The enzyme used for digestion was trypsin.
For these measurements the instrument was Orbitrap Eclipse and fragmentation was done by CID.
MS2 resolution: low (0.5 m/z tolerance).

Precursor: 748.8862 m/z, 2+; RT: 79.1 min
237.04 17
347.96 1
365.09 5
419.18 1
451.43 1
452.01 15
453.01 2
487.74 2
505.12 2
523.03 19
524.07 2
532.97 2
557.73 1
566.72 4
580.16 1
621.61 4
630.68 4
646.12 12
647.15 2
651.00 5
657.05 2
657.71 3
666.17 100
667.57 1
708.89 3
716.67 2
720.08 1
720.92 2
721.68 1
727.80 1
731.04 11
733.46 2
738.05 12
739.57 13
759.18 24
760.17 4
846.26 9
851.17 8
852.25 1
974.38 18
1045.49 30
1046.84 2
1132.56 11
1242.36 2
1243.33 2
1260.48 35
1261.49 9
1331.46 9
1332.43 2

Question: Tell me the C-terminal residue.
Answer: Methionine, M.

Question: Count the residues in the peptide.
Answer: 11 residues long.

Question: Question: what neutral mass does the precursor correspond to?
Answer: 1495.758 Da, found by subtracting 1.00728 from the m/z and multiplying the difference by 2.

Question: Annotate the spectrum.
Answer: 237.04 y2 | 365.09 y3 | 452.01 y4 | 453.01 y4 M+1 | 523.03 y5 | 524.07 y5 M+1 | 532.97 b2 | 646.12 b3 | 647.15 b3 M+1 | 651.00 y6 | 738.05 y7 | 739.57 precursor-H2O++ | 759.18 b4 | 760.17 b4 M+1 | 846.26 b5 | 851.17 y8 | 852.25 y8 M+1 | 974.38 b6 | 1045.49 b7 | 1132.56 b8 | 1242.36 b9-H2O | 1260.48 b9 | 1261.49 b9 M+1 | 1331.46 b10 | 1332.43 b10 M+1

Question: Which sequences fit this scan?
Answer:
1. [TMTpro]-NNILSQASQAM[Oxidation], firm, 99%

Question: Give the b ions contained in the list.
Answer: b2, b3, b4, b5, b6, b7, b8, b9 and b10.